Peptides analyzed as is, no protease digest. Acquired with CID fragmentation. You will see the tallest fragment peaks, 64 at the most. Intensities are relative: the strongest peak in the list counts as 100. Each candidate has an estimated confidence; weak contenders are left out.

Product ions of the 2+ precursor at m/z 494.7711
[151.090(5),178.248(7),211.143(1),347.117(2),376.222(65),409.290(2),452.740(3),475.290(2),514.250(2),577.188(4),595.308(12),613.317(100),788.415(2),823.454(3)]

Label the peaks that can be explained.
b(6) at 613.317 | y(3) at 376.222 | b(6)-H2O at 595.308 | b(8) at 823.454 | y(7) at 788.415 | b(5) at 514.250 | y(4) at 475.290 | internal LP at 211.143

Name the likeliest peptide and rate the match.
SLPESVPLF, 99%